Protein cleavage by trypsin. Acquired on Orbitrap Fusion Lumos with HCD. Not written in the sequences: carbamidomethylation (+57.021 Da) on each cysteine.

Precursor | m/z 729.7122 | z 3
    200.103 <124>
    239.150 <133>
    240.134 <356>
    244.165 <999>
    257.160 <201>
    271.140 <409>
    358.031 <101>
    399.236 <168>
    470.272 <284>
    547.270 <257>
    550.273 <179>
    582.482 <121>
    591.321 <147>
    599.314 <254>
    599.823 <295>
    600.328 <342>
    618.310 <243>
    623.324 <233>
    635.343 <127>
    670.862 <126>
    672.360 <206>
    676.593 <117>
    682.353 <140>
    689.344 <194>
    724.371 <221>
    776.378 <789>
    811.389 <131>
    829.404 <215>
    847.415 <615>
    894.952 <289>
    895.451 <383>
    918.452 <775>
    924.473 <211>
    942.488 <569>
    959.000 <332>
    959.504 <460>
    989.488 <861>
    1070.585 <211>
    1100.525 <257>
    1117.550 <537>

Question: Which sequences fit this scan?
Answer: AAQKAEETLKQAAASAASSEPK
P(correct): 99%

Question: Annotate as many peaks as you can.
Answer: 244.165: y2; 547.270: y5; 618.310: y6; 689.344: y7; 776.378: y8; 847.415: y9; 918.452: y10; 989.488: y11; 1117.550: y12; 623.324: y13^2; 894.952: y18^2; 959.000: y19^2; 682.353: y20^3; 271.140: b3; 399.236: b4; 470.272: b5; 599.314: b6; 829.404: b8; 942.488: b9; 1070.585: b10; 599.823: b11^2; 635.343: b12^2; 670.862: b13^2; 1100.525: y12-17; 550.273: y12-18^2; 811.389: b8-18; 924.473: b9-18; 200.103: internal AQ; 257.160: internal QK; 600.328: b11^2 isotope; 895.451: y18^2 isotope; 959.504: y19^2 isotope